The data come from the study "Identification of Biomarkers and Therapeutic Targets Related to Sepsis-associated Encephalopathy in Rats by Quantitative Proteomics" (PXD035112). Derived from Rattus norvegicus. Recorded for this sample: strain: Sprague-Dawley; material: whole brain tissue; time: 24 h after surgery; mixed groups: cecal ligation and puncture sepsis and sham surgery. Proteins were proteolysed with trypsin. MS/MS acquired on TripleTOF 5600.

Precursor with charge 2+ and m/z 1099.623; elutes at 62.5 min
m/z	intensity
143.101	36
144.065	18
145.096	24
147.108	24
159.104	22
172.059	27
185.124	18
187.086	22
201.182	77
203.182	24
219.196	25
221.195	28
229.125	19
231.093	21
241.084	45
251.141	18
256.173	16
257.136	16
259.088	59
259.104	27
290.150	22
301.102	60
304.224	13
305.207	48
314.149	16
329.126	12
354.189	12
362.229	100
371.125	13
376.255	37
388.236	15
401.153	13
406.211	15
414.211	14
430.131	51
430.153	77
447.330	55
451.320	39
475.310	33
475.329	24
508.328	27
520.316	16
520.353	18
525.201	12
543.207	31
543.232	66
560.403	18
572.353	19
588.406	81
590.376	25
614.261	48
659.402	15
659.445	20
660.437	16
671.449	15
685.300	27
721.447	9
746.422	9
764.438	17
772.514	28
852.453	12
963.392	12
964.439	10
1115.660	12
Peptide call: [+304.2054]-GIIAILDDAC[+57.0215]MNVGK[+304.2054]
Assignment confidence: 99%
Lower-ranked matches: none close
Monoisotopic mass: 2197.2060 Da
Share of listed intensity explained: 23%
Backbone bonds with an ion: 8 of 14
From protein: Unconventional myosin-Id (Myo1d, Q63357)
Species: Rattus norvegicus
Peak labels:
m/z 362.229: b1
m/z 447.330: a2
m/z 451.320: y1
m/z 475.310: b2
m/z 560.403: a3
m/z 588.406: b3
m/z 590.376: y3-NH3
m/z 659.445: b4
m/z 721.447: y4
m/z 772.514: b5
m/z 1115.660: b8